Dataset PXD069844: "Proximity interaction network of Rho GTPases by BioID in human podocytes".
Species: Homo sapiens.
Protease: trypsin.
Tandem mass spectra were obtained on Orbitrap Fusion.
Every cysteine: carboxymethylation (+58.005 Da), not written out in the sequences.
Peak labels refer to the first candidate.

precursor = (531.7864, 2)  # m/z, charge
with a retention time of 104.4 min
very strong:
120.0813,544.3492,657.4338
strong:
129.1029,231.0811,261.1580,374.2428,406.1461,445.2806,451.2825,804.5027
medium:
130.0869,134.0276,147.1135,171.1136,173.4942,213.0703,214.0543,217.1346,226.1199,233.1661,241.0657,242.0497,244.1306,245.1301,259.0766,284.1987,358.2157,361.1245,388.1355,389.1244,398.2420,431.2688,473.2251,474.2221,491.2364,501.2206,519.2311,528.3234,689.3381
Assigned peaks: y1 = 147.1135, y2 = 261.1580, y3 = 374.2428, y4 = 445.2806, y5 = 544.3492, y6 = 657.4338, y7 = 804.5027, y8++ = 451.2825, b2 = 259.0766, b3 = 406.1461, b4 = 519.2311, b6 = 689.3381, y1-H2O = 129.1029, y1-NH3 = 130.0869, y2-NH3 = 244.1306, b2-H2O = 241.0657, b3-H2O = 388.1355, b4-H2O = 501.2206, a1 = 134.0276, a2 = 231.0811, a4 = 491.2364, int(VA) = 171.1136, int(PF-CO) = 217.1346, int(PF) = 245.1301, int(IVA) = 284.1987, int(PFI) = 358.2157, int(VALN) = 398.2420, int(FIVA) = 431.2688, int(PFIVA) = 528.3234, immonium F = 120.0813
Putative peptide: CPFIVALNK (confidence 99%)
Molecular formula: C49H79N11O13S
Calculated mass: 1061.5580 Da
Mass error: +0.3 ppm
Intensity explained: 87%
Cleavages seen: 8 of 8
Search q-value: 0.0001
Observed mass: 1061.558 Da